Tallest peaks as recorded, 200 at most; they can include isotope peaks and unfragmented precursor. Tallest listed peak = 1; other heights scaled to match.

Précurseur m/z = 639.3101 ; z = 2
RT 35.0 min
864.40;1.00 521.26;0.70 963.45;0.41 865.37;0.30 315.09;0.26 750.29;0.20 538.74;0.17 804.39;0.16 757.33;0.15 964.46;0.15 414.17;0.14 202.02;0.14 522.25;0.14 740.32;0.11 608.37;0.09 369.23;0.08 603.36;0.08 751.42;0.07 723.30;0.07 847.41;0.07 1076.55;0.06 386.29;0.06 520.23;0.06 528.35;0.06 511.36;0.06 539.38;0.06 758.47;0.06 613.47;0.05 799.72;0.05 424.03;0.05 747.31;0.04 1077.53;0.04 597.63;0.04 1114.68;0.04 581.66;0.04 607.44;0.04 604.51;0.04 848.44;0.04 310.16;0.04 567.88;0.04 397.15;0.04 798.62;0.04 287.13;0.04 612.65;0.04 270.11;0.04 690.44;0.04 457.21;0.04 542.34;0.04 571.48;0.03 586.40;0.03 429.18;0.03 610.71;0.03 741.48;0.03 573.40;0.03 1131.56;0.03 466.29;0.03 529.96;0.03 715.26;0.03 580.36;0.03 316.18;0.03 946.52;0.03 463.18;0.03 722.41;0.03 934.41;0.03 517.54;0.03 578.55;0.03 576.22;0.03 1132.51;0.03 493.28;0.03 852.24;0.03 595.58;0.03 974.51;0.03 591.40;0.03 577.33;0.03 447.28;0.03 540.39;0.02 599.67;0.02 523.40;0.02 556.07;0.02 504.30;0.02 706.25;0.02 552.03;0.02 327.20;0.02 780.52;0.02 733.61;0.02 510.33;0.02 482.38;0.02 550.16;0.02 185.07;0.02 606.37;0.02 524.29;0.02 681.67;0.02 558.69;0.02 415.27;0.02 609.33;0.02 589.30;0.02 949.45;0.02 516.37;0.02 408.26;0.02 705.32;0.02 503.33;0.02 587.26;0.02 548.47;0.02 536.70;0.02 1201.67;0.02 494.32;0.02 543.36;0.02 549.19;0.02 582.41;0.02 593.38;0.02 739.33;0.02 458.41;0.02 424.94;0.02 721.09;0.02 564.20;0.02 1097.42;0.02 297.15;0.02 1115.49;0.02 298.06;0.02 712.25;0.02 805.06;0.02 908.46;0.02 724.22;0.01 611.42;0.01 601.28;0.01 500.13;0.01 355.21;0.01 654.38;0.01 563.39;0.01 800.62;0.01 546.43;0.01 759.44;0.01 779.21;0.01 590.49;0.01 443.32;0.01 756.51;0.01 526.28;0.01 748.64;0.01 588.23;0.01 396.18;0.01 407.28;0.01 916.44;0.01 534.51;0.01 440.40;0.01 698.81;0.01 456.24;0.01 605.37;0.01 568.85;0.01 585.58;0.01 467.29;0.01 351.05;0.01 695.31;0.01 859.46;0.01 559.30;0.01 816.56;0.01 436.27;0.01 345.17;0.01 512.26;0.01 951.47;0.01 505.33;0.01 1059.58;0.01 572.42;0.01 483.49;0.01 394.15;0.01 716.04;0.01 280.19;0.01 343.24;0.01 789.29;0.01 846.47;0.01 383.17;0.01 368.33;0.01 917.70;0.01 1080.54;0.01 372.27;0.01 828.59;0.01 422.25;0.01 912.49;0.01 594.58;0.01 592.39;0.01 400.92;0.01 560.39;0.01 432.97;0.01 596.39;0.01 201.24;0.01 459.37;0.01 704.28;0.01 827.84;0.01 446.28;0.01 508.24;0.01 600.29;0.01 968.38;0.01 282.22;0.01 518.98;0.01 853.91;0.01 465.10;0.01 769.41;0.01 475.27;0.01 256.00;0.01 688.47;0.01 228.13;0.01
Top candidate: SNLVNNDPNYK (near certain)
Mods: none | Elemental formula: C54H84N16O20 | Error: +0.7 ppm | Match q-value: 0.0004 | Residues the ladder does not order: S1-N2, N6-D7, P8-N9
Identified fragments:
- 185.07: b2-NH3
- 202.02: b2
- 287.13: a3
- 310.16: y2
- 315.09: b3
- 386.29: a4
- 397.15: b4-NH3
- 414.17: b4
- 415.27: b4 isotope
- 510.33: b5-H2O
- 521.26: y4
- 522.25: y4 isotope
- 528.35: b5
- 538.74: y9++
- 740.32: b7-NH3
- 741.48: b7-NH3 isotope
- 750.29: y6
- 751.42: y6 isotope
- 757.33: b7
- 758.47: b7 isotope
- 864.40: y7
- 865.37: y7 isotope
- 963.45: y8
- 964.46: y8 isotope
- 1076.55: y9
- 1077.53: y9 isotope
- 1131.56: b10
- 1132.51: b10 isotope

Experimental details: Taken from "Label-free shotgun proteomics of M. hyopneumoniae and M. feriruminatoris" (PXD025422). The study's record names Mesomycoplasma hyopneumoniae 232 and Mycoplasma feriruminatoris. Protein cleavage by trypsin. Peptides were fragmented with CID and the spectra were recorded on LTQ Orbitrap Velos. Fragments were measured at unit resolution, so match them within 0.5 m/z.